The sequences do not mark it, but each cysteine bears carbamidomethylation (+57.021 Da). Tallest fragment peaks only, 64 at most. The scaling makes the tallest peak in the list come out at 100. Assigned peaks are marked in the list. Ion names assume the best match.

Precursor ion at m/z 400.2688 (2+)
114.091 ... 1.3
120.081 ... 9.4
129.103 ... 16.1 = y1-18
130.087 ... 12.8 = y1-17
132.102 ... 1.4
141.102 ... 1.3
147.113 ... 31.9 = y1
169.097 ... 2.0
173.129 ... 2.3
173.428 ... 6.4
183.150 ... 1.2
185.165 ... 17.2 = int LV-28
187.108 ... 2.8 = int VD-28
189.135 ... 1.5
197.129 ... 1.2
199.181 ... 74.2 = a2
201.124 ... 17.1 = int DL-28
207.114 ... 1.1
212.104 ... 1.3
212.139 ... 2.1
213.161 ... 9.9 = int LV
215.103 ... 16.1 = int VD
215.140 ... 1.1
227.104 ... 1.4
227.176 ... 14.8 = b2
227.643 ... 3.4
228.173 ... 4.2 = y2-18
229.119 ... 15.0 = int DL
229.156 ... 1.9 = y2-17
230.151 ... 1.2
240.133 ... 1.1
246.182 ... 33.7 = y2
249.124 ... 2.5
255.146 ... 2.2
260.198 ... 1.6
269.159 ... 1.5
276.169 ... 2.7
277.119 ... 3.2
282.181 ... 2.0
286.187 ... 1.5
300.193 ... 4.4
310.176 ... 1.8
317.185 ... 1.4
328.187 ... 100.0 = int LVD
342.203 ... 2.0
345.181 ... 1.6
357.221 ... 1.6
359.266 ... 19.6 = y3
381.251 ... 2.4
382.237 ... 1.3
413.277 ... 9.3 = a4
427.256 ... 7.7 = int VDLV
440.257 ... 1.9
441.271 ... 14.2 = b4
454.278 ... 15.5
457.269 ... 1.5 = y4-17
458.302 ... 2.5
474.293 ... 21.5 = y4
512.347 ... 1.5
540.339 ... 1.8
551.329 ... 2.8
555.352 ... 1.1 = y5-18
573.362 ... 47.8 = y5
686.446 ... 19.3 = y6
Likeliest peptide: LLVDLVK
ID confidence: near certain
Formula: C38H70N8O10; Calculated monoisotopic mass: 798.5215 Da; Error: +1.9 ppm; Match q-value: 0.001; Observed mass: 798.523 Da

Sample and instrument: In terms of species, the sample is from Arabidopsis thaliana. Sample conditions: strain: T87 cell line; material: cultured cells; genotype: stably expressing 3xFLAG-10xHis-NRPE1 and GFP; extract: anti-FLAG affinity purified Pol V complex; medium: JPL3 medium. Proteins were digested with trypsin. Data were collected with HCD fragmentation on Q Exactive.